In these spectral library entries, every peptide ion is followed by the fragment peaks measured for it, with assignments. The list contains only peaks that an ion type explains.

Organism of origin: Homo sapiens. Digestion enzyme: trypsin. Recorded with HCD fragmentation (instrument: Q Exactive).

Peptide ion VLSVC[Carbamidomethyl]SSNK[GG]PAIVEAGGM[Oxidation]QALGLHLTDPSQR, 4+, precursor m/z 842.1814
101.072 / 2 <Imm-Q>
110.072 / 5 <Imm-H>
133.044 / 5 <Imm-C(cam)>
141.103 / 4 <int(PA-CO)>
143.118 / 2 <int(LG-CO)>
159.113 / 6 <int(SV-CO)>
169.098 / 13 <int(PA)>
171.113 / 2 <int(LG)>
175.119 / 10 <y1>
185.165 / 37 <a2>
187.108 / 3 <int(SV)>
187.145 / 11 <int(LT-CO)>
201.124 / 6 <int(LS)>
213.160 / 26 <b2>
215.140 / 4 <int(LT)>
229.119 / 6 <int(VE)>
248.070 / 2 <int(C[Carbamidomethyl]S)>
251.151 / 2 <int(LH)>
260.107 / 3 <int(VC[Carbamidomethyl])>
282.182 / 27 <b3-H2O>
300.193 / 11 <b3>
347.139 / 3 <int(SVC[Carbamidomethyl])>
357.191 / 3 <int(NK[GG])>
381.251 / 11 <b4-H2O>
411.237 / 2 <int(K[GG]PA)>
444.221 / 3 <int(SNK[GG])>
449.146 / 2 <int(C[Carbamidomethyl]SSN)>
470.237 / 2 <y4-NH3>
477.245 / 3 <y8^2>
487.264 / 100 <y4>
524.321 / 3 <int(K[GG]PAI)>
531.256 / 4 <int(SSNK[GG])>
562.301 / 3 <y10^2>
602.291 / 4 <y5>
618.843 / 2 <y11^2>
629.318 / 2 <b11^2>
654.363 / 3 <y12^2>
685.861 / 2 <b12^2>
703.339 / 8 <y6>
709.879 / 3 <y13-NH3^2>
718.391 / 2 <y13^2>
788.416 / 2 <y15-CH4SO^2>
816.425 / 9 <y7>
820.419 / 3 <y15^2>
820.919 / 3 <y15^2 isotope>
848.928 / 10 <y16^2>
852.448 / 4 <y17-CH4SO^2>
884.448 / 9 <y17^2>
916.968 / 3 <y18-CH4SO^2>
939.965 / 2 <y18-H2O^2>
948.969 / 7 <y18^2>
953.483 / 11 <y8>
966.508 / 3 <y19-CH4SO^2>
998.502 / 5 <y19^2>
999.006 / 7 <y19^2 isotope>
1066.568 / 2 <y9>
1071.532 / 2 <b9-H2O>
1089.544 / 3 <b9>
1107.095 / 3 <y22-CH4SO^2>
1107.590 / 5 <y22-CH4SO^2 isotope>
1123.590 / 10 <y10>
1139.090 / 6 <y22^2>
1236.680 / 4 <y11>
Match confidence: firm, 99%

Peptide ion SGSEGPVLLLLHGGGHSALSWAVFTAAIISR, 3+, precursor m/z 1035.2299
102.056 / 11 <Imm-E>
110.072 / 36 <Imm-H>
120.081 / 58 <Imm-F>
145.061 / 24 <b2>
155.082 / 16 <int(GP)>
159.092 / 17 <Imm-W>
169.134 / 26 <int(PV-CO)>
175.119 / 39 <y1>
187.071 / 11 <int(EG)>
197.129 / 21 <int(PV)>
199.181 / 10 <int(LL-CO)>
201.124 / 27 <int(LS)>
213.160 / 11 <int(VL)>
214.082 / 17 <b3-H2O>
227.176 / 12 <int(LL)>
232.093 / 23 <b3>
254.150 / 16 <int(GPV)>
256.093 / 12 <int(GSE-H2O)>
262.151 / 16 <y2>
274.104 / 14 <int(GSE)>
310.213 / 14 <int(PVL)>
343.125 / 15 <b4-H2O>
375.234 / 13 <y3>
400.146 / 23 <b5-H2O>
488.321 / 22 <y4>
559.357 / 18 <y5>
630.395 / 27 <y6>
709.353 / 19 <b8-H2O>
727.364 / 12 <b8>
731.444 / 50 <y7>
756.398 / 16 <b16^2>
799.918 / 13 <b17^2>
822.437 / 10 <b9-H2O>
826.429 / 16 <b18-H2O^2>
835.440 / 19 <b18^2>
840.450 / 10 <b9>
878.513 / 100 <y8>
891.981 / 17 <b19^2>
892.482 / 24 <b19^2 isotope>
926.493 / 15 <b20-H2O^2>
926.995 / 30 <b20-H2O^2 isotope>
935.499 / 14 <b20^2>
977.582 / 66 <y9>
1011.030 / 10 <y20-NH3^2>
1019.539 / 38 <y20^2>
1048.620 / 89 <y10>
1076.075 / 21 <y21^2>
1132.620 / 17 <y22^2>
1189.165 / 19 <y23^2>
1189.666 / 33 <y23^2 isotope>
1234.700 / 36 <y11>
1245.700 / 13 <y24^2>
1246.207 / 28 <y24^2 isotope>
1321.736 / 44 <y12>
1343.760 / 15 <y26^2>
1434.808 / 15 <y13>
1435.812 / 16 <y13 isotope>
1505.845 / 10 <y14>
1592.884 / 11 <y15>
Match confidence: firm, 99%

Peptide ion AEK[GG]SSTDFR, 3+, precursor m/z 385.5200
102.056 / 13 <Imm-E>
112.088 / 3 <Imm-R-NH3>
120.081 / 7 <Imm-F>
158.093 / 9 <y1-NH3>
173.093 / 34 <a2>
175.119 / 22 <y1>
201.087 / 17 <b2>
305.161 / 5 <y2-NH3>
322.188 / 100 <y2>
350.667 / 3 <b6-H2O^2>
437.216 / 21 <y3>
443.226 / 4 <b3>
538.264 / 8 <y4>
607.287 / 2 <y5-H2O>
625.294 / 10 <y5>
700.328 / 3 <b6-H2O>
712.327 / 12 <y6>
Match confidence: firm, 99%

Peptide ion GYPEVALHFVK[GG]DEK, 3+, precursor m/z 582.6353
102.056 / 8 <Imm-E>
110.072 / 68 <Imm-H>
120.081 / 30 <Imm-F>
129.103 / 29 <y1-H2O>
130.087 / 11 <y1-NH3>
136.076 / 90 <Imm-Y>
143.118 / 8 <int(VA-CO)>
147.113 / 18 <y1>
157.134 / 7 <int(AL-CO)>
171.113 / 5 <int(VA)>
185.129 / 3 <int(AL)>
193.098 / 100 <a2>
199.108 / 23 <int(PE-CO)>
201.124 / 18 <int(EV-CO)>
211.108 / 3 <int(EV-H2O)>
221.093 / 12 <b2>
223.156 / 3 <int(LH-CO)>
227.103 / 35 <int(PE)>
229.119 / 5 <int(EV)>
251.151 / 5 <int(LH)>
258.145 / 28 <y2-H2O>
276.156 / 24 <y2>
285.135 / 4 <int(HF)>
300.155 / 6 <int(EVA)>
322.189 / 4 <int(ALH)>
326.171 / 15 <int(PEV)>
358.174 / 6 <int(K[GG]D)>
391.183 / 6 <y3>
397.209 / 12 <int(PEVA)>
508.763 / 11 <y7^2>
509.273 / 26 <y12^3>
510.294 / 8 <int(PEVAL)>
565.305 / 4 <y8^2>
600.825 / 6 <y9^2>
601.327 / 6 <y9^2 isotope>
633.323 / 12 <y4>
647.353 / 7 <int(PEVALH)>
650.358 / 16 <y10^2>
705.875 / 5 <y11-H2O^2>
714.879 / 13 <y11^2>
732.391 / 11 <y5>
763.407 / 11 <y12^2>
763.909 / 14 <y12^2 isotope>
879.460 / 20 <y6>
1016.519 / 14 <y7>
1129.604 / 3 <y8>
1200.637 / 3 <y9>
Match confidence: firm, 99%

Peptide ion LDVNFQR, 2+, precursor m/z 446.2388
101.072 / 19 <Imm-Q>
120.081 / 80 <Imm-F>
158.093 / 15 <y1-NH3>
175.119 / 100 <y1>
201.124 / 75 <a2>
229.119 / 75 <b2>
286.151 / 12 <y2-NH3>
303.178 / 15 <y2>
433.221 / 11 <y3-NH3>
450.247 / 33 <y3>
547.265 / 19 <y4-NH3>
564.291 / 64 <y4>
663.359 / 76 <y5>
778.386 / 71 <y6>
Match confidence: firm, 99%